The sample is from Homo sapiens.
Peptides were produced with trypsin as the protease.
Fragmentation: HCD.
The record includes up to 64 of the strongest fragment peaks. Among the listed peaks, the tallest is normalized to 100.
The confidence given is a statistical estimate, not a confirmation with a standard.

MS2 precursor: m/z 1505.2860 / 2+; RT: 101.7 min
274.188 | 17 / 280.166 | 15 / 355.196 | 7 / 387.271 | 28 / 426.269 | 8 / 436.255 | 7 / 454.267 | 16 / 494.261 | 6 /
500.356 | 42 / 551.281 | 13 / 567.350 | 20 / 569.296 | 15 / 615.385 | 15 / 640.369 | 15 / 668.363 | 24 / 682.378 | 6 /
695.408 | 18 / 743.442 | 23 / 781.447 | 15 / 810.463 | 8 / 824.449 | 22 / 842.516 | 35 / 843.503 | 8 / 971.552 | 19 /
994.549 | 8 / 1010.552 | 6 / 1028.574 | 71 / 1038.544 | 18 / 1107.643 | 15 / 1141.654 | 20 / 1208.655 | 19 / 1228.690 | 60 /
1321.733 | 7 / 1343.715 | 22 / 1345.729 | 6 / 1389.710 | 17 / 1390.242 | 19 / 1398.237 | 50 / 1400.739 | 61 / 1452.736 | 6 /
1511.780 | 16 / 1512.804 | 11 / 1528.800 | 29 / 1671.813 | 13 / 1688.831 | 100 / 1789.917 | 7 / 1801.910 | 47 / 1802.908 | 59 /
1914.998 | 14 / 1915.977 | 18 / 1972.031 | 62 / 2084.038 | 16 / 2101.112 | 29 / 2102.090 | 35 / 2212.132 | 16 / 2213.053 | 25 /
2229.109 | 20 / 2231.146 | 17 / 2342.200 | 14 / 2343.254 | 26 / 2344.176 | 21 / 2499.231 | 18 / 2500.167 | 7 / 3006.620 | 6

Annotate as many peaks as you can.
274.188: y2
355.196: int(PSLG)
387.271: y3
454.267: int(PSLGV)
494.261: b5-H2O
500.356: y4
551.281: b6-H2O
567.350: int(PSLGVL)
569.296: b6
615.385: y5
640.369: a7
668.363: b7
743.442: y6
781.447: b8
842.516: y7
971.552: y8
1010.552: a10
1028.574: y9
1038.544: b10
1141.654: y10
1208.655: b12
1228.690: y11
1321.733: b13
1343.715: y12
1389.710: y26-NH3^2+
1398.237: y26^2+
1400.739: y13
1511.780: y14-NH3
1528.800: y14
1671.813: y15-NH3
1688.831: y15
1801.910: y16
1802.908: y16 M+1
1914.998: y17
1972.031: y18
2084.038: y19-NH3
2229.109: y20
2342.200: y21

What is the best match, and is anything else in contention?
DVPSLGVLQEGLLC(cam)QGDSLGEVQDLLVR - 99%

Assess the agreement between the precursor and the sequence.
We calculate m/z 1505.2817, so the error is +2.9 ppm.

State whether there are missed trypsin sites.
No.

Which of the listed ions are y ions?
y2, y3, y4, y5, y6, y7, y8, y9, y10, y11, y12, y13, y14, y15, y16, y17, y18, y20, y21 and y26.